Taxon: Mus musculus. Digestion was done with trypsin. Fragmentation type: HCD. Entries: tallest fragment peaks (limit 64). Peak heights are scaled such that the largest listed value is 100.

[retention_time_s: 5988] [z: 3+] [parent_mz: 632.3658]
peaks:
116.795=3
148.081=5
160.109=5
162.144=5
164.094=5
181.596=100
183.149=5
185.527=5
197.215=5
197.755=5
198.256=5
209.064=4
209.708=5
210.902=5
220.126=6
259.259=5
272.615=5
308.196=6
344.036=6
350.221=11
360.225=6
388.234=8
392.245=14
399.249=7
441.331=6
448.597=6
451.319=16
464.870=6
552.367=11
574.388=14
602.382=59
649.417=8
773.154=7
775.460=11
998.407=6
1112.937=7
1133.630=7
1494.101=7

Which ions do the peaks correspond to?
b3 602.382, y1 451.319, a3 574.388, b1 392.245, y2 552.367, y5-H3PO4 775.460, y3 649.417, y5-H3PO4 2+ 388.234, internal PLP 308.196

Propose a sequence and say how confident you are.
[+304.2071]-SPLPPILGS[+79.9663]PTK[+304.2071], 99%

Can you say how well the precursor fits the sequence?
Calculated m/z 632.3681 implies an error of -3.7 ppm.